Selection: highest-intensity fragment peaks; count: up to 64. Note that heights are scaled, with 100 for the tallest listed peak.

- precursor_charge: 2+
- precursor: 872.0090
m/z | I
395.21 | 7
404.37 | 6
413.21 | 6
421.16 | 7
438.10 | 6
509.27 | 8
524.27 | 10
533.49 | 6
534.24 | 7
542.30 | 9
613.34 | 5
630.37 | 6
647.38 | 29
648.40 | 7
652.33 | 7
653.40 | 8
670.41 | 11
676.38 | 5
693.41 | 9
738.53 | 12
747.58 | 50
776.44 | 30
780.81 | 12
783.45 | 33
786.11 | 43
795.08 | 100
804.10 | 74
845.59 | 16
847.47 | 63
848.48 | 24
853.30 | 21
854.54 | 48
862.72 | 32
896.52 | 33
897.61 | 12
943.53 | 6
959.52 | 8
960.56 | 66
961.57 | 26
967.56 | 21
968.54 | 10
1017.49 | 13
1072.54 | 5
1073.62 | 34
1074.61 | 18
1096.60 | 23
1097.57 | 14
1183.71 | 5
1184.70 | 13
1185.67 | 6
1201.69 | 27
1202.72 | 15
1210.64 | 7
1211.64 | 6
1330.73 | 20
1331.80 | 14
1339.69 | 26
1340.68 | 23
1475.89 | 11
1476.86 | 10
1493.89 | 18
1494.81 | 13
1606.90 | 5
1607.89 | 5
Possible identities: {"K[+8.0142]LYEQILAENEK[+8.0142]LK[+8.0142]": 0.99}
Modified residues: a heavy SILAC label on K1, a heavy SILAC label on K12 and a heavy SILAC label on K14 | Formula: C60[13C]18H131N13[15N]6O24 | Calculated monoisotopic mass: 1742.0040 Da | Error: -0.3 ppm | Matched intensity: 83% | Backbone bonds with an ion: 12 of 13 | Source protein: Protein phosphatase 1 regulatory subunit 12A (PPP1R12A, O14974) | Position in protein: 934-947 | Species: Homo sapiens | Precursor neutral mass: 1742.003 Da | Order taken from the database: L13-K14
Peak labels: 795.08 b13^2 or y13-H2O^2 | 804.10 y13^2 | 960.56 y8 | 847.47 y7 | 747.58 y12^2 | 1073.62 y9 | 896.52 b7 | 783.45 b6 | 862.72 precursor-H2O^2 | 776.44 y6 | 647.38 y5 | 1201.69 y10 | 1339.69 b11 | 961.57 y8+i | 848.48 y7+i | 1096.60 b9 | 1340.68 b11+i | 967.56 b8 | 1330.73 y11 | 1493.89 y12 | 1074.61 y9+i | 1202.72 y10+i | 1331.80 y11+i | 1097.57 b9+i | 1184.70 y10-NH3 | 1494.81 y12+i | 738.53 b12^2 or y12-H2O^2 | 897.61 b7+i | 670.41 b5 | 1475.89 b12 | 968.54 b8+i | 1476.86 b12+i | 524.27 b4-H2O | 542.30 b4 | 653.40 b5-NH3 | 648.40 y5+i | 1210.64 b10 | 652.33 b5-H2O | 395.21 b3-H2O | 404.37 y3 | 413.21 b3 | 1185.67 y10-NH3+i | 630.37 y5-NH3 | 533.49 y4 | 943.53 y8-NH3 | 1211.64 b10+i | 1183.71 y10-H2O | 1606.90 y13 | 1607.89 y13+i

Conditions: The specimen is from Homo sapiens. Experimental condition: strain: 293T; material: cell lysate; extract: streptavidin affinity purification. The proteins were cleaved with trypsin. Instrument: LTQ Orbitrap Velos. Fragment tolerance: 0.5 m/z.